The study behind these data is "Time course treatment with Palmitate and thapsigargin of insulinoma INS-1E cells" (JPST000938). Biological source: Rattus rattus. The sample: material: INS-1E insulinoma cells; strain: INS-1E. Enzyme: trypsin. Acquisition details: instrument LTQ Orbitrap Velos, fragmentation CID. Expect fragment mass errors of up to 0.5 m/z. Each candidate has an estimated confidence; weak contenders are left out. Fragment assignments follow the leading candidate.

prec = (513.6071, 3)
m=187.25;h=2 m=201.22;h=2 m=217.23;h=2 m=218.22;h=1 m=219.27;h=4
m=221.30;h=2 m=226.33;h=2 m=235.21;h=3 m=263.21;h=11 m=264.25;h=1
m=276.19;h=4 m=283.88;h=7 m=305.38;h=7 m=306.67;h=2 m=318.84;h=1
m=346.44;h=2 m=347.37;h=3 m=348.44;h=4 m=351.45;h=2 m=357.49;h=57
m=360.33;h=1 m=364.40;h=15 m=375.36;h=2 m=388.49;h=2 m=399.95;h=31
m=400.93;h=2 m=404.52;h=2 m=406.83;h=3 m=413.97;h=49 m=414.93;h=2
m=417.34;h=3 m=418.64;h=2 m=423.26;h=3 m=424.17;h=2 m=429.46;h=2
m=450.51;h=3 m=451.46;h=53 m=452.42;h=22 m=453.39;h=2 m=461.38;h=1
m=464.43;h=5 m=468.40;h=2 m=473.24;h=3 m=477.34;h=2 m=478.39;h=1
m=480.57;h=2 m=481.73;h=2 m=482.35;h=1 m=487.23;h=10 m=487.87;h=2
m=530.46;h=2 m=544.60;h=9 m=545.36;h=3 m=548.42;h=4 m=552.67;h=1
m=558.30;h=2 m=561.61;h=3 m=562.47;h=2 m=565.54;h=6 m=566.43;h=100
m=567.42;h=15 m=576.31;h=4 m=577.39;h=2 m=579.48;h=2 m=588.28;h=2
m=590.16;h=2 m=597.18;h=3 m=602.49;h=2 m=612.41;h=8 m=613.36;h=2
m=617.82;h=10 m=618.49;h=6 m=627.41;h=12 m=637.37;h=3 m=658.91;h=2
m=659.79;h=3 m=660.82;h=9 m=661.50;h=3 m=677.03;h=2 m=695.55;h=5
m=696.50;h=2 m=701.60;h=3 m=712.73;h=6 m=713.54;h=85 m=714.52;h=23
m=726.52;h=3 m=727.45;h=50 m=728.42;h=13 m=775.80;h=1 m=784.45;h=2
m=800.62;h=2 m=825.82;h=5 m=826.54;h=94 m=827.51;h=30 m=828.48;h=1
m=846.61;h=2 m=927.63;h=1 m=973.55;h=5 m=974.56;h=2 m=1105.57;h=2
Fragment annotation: 357.49 [y3++] | 364.40 [b3++] | 406.83 [y4++] | 413.97 [b4++] | 451.46 [y1+] | 464.43 [y5++] | 487.23 [b5++] | 544.60 [y6++] | 548.42 [y2-H2O+] | 566.43 [y2+] | 567.42 [y2+ isotope] | 612.41 [b2+] | 613.36 [b2+ isotope] | 695.55 [y3-H2O+] | 696.50 [y3-H2O+ isotope] | 713.54 [y3+] | 714.52 [y3+ isotope] | 727.45 [b3+] | 728.42 [b3+ isotope] | 826.54 [b4+] | 827.51 [b4+ isotope] | 927.63 [y5+] | 973.55 [b5+] | 974.56 [b5+ isotope]
Potential peptides:
#1 (itraq8)-FC(cam)DVFDK(itraq8)	0.99
Modifications: an iTRAQ 8-plex tag on the N-terminus, carbamidomethylation on C2 and an iTRAQ 8-plex tag on K7 | Chemical formula: C56[13C]14H107N15[15N]2O19S | Matched intensity: 70% | Cleavages seen: 6 of 6 | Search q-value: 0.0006 | From protein: Vacuolar protein sorting-associated protein 11 homolog (Vps11, D3ZTB4) | Location: 659-665 | Observed mass: 1537.799 Da | Order not fixed by the main ion series: none